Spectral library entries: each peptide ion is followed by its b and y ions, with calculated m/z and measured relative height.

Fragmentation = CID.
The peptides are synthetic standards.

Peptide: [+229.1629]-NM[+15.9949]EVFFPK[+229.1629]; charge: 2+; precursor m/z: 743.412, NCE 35
```text
344.213: 10 <b1>
376.276: 21 <y1>
473.328: 100 <y2>
491.249: 3 <b2>
498.292: 1 <y6++>
620.397: 42 <y3>
719.360: 27 <b4>
767.465: 33 <y4>
866.534: 45 <y5>
995.576: 8 <y6>
1013.496: 59 <b6>
1110.549: 6 <b7>
1142.612: 4 <y7>
```

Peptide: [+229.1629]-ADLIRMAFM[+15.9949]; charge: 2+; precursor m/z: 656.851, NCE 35
```text
301.207: 10 <b1>
313.122: 9 <y2>
384.159: 2 <y3>
399.755: 25 <b5++>
416.234: 88 <b2>
465.276: 9 <b6++>
500.794: 31 <b7++>
515.199: 4 <y4>
529.318: 19 <b3>
574.328: 100 <b8++>
642.402: 16 <b4>
671.300: 5 <y5>
784.384: 7 <y6>
798.503: 5 <b5>
897.469: 68 <y7>
929.544: 1 <b6>
1000.581: 7 <b7>
1012.495: 14 <y8>
1147.650: 7 <b8>
```

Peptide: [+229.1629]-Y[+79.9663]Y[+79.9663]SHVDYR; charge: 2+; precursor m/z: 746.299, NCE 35
```text
338.182: 81 <y2>
453.209: 9 <y3>
470.664: 1 <b4++>
473.200: 1 <b1>
552.278: 4 <y4>
577.712: 5 <b6++>
659.243: 4 <b7++>
689.337: 19 <y5>
716.230: 6 <b2>
776.369: 1 <y6>
803.262: 2 <b3>
940.320: 6 <b4>
1019.398: 1 <y7>
1039.389: 13 <b5>
1154.416: 100 <b6>
1317.479: 5 <b7>
```

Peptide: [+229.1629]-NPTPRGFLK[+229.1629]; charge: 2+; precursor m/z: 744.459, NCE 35
```text
344.213: 56 <b1>
376.276: 34 <y1>
398.237: 2 <b5++>
441.266: 7 <b2>
473.805: 12 <y6++>
489.360: 10 <y2>
500.282: 1 <b7++>
542.314: 17 <b3>
556.824: 9 <b8++>
572.856: 64 <y8++>
636.428: 6 <y3>
639.366: 2 <b4>
693.450: 33 <y4>
795.467: 10 <b5>
849.551: 2 <y5>
946.604: 19 <y6>
999.557: 6 <b7>
1047.651: 3 <y7>
1112.641: 20 <b8>
1144.704: 100 <y8>
```

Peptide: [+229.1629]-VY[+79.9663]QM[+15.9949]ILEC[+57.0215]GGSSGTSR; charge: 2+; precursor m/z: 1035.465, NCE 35
```text
329.239: 12 <b1>
363.199: 2 <y3>
420.220: 11 <y4>
507.252: 11 <y5>
555.746: 1 <y11++>
572.268: 14 <b2>
594.284: 16 <y6>
612.288: 3 <y12++>
651.306: 9 <y7>
700.327: 20 <b3>
708.327: 32 <y8>
847.362: 17 <b4>
868.358: 100 <y9>
871.350: 10 <y15++>
960.446: 54 <b5>
997.400: 78 <y10>
1073.530: 40 <b6>
1110.484: 66 <y11>
1202.573: 63 <b7>
1223.568: 24 <y12>
1362.604: 7 <b8>
1370.604: 6 <y13>
1419.625: 5 <b9>
1476.647: 6 <b10>
1498.662: 6 <y14>
1563.679: 3 <b11>
1707.732: 2 <b13>
1741.692: 14 <y15>
1895.812: 3 <b15>
```

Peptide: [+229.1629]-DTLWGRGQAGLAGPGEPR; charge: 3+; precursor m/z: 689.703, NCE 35
```text
272.172: 19 <y2>
345.197: 3 <b1>
446.245: 1 <b2>
479.769: 3 <b6++>
555.289: 2 <y5>
559.329: 4 <b3>
572.309: 1 <b8++>
607.828: 1 <b9++>
612.310: 4 <y6>
636.338: 4 <b10++>
661.850: 4 <y14++>
683.347: 2 <y7>
692.880: 3 <b11++>
728.399: 9 <b12++>
745.408: 3 <b4>
754.889: 3 <y15++>
756.910: 11 <b13++>
796.431: 1 <y8>
802.430: 1 <b5>
805.436: 1 <b14++>
811.432: 2 <y16++>
833.947: 12 <b15++>
853.453: 4 <y9>
861.955: 13 <y17++>
898.468: 100 <b16++>
924.490: 2 <y10>
946.994: 1 <b17++>
1052.548: 1 <y11>
1109.570: 3 <y12>
```

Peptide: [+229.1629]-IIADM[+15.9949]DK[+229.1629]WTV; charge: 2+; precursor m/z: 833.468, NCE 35
```text
343.254: 33 <b1>
456.338: 17 <b2>
631.365: 17 <b7++>
642.402: 83 <b4>
724.405: 33 <b8++>
762.471: 100 <y4>
774.928: 33 <b9++>
904.465: 50 <b6>
1024.533: 33 <y6>
1210.598: 17 <y8>
1323.682: 17 <y9>
```

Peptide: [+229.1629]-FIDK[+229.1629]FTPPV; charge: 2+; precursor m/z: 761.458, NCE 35
```text
215.139: 2 <y2>
312.192: 45 <y3>
377.239: 7 <b1>
413.239: 2 <y4>
481.807: 8 <b4++>
490.323: 4 <b2>
555.342: 17 <b5++>
573.342: 1 <y8++>
605.350: 100 <b3>
605.865: 44 <b6++>
654.392: 9 <b7++>
702.918: 8 <b8++>
917.566: 30 <y6>
962.608: 3 <b4>
1032.593: 3 <y7>
1109.676: 11 <b5>
1145.677: 3 <y8>
1210.724: 63 <b6>
```

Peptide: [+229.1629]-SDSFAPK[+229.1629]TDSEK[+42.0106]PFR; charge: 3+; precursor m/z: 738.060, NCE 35
```text
317.202: 4 <b1>
359.698: 2 <y5++>
403.214: 2 <y6++>
419.240: 10 <y3>
432.229: 38 <b2>
519.261: 8 <b3>
589.346: 42 <y4>
596.342: 10 <b7++>
646.866: 7 <b8++>
666.330: 32 <b4>
689.880: 2 <y9++>
704.380: 100 <b9++>
718.388: 6 <y5>
747.896: 4 <b10++>
773.925: 14 <y11++>
805.420: 88 <y6>
812.417: 52 <b11++>
847.459: 8 <y12++>
890.975: 81 <y13++>
897.470: 49 <b12++>
920.447: 6 <y7>
945.996: 2 <b13++>
948.489: 9 <y14++>
1019.530: 25 <b14++>
1021.495: 17 <y8>
1475.806: 4 <y10>
1623.827: 2 <b11>
```

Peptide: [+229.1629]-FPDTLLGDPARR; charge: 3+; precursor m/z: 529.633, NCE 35
```text
175.119: 6 <y1>
250.159: 100 <y4++>
307.672: 2 <y5++>
336.183: 2 <y6++>
377.239: 5 <b1>
392.725: 4 <y7++>
402.257: 2 <y3>
499.310: 44 <y4>
589.318: 27 <b3>
605.831: 5 <y11++>
614.337: 1 <y5>
671.358: 5 <y6>
690.366: 9 <b4>
706.890: 18 <b11++>
784.442: 1 <y7>
803.450: 11 <b5>
916.534: 1 <b6>
1088.583: 35 <b8>
```

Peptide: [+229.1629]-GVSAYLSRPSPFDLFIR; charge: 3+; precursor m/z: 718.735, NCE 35
```text
287.192: 1 <b1>
386.260: 2 <b2>
473.292: 2 <b3>
532.309: 13 <b8++>
544.329: 7 <b4>
548.355: 40 <y4>
624.351: 3 <b10++>
663.382: 2 <y5>
672.877: 2 <b11++>
707.393: 9 <b5>
746.411: 2 <b12++>
803.925: 100 <b13++>
805.938: 2 <y13++>
810.451: 1 <y6>
820.477: 5 <b6>
860.467: 16 <b14++>
884.973: 5 <y15++>
907.509: 7 <b7>
934.001: 23 <b15++>
990.543: 11 <b16++>
994.536: 1 <y8>
1091.588: 16 <y9>
```